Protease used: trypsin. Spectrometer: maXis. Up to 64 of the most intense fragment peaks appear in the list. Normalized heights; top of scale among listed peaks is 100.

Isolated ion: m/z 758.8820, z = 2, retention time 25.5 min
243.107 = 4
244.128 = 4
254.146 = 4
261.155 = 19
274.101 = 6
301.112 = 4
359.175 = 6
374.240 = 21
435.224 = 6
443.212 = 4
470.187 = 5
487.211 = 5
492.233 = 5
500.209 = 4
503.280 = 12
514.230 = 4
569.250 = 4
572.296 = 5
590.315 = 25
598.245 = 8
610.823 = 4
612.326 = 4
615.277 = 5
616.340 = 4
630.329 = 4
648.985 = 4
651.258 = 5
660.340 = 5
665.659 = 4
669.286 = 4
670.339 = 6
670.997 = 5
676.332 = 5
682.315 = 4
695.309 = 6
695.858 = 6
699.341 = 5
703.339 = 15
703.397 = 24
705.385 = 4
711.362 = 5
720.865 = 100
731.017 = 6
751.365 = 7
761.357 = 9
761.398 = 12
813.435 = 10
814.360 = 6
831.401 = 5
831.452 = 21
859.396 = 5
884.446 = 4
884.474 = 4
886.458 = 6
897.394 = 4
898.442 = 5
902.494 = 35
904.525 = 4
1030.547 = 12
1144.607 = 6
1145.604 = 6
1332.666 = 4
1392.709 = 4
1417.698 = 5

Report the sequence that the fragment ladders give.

At charge 2+, a precursor m/z of 758.8820 gives a neutral mass of 1515.749 Da.

From the C-terminus, the y series, with water plus one proton (19.018) as its origin:
y2 261.155: +242.137 = a mass that would fit E + L/I, or K + N
y3 374.240: +113.085 = L/I
y4 503.280: +129.040 = E
y5 590.315: +87.035 = S
y6 703.397: +113.082 = L/I
y7 831.452: +128.055 = Q
y8 902.494: +71.042 = A
y9 1030.547: +128.053 = Q
y10 1144.607: +114.060 = N
y(n) 1417.698: +273.091 = an unread stretch
From the final y ion to the full peptide (MH+): 99.06 = V

For the b series, read from the N-terminus and start from a proton (1.007):
b(n) 244.128: +243.121 = a mass that would fit D + K, or G + W, or R + S
b(n) 487.211: +243.083 = a mass that would fit D + Q, or E + N, or G + W
b(n) 615.277: +128.066 = Q
b(n) 814.360: +199.083 = a mass that would fit A + Q

Between the cleavages of b 244.128 and y 1417.698, by the precursor mass: 144.06 = a mass that would fit G + S
Between the cleavages of b 244.128 and y 1144.607, by the precursor mass: 129.03 = E

From these steps alone: V[144.06]ENQAQLSEL[242.137]. Each L may be isoleucine.

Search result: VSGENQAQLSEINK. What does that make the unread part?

SG weighs 144.053, for the gap of 144.06.
NK weighs 242.138, for the gap of 242.137.
The whole peptide comes to 1515.753 Da, against 1515.749 measured.

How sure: 99%
Interpreted peaks:
mz,ion
261.155,y2
374.240,y3
503.280,y4
590.315,y5
703.397,y6
831.452,y7
902.494,y8
1030.547,y9
1144.607,y10
1417.698,y13
244.128,b3
487.211,b5
615.277,b6
814.360,b8
572.296,y5-H2O
813.435,y7-H2O
884.474,y8-H2O
470.187,b5-NH3
598.245,b6-NH3
669.286,b7-NH3
243.107,internal NQ
274.101,internal SGE
301.112,internal GEN
1145.604,y10 iso1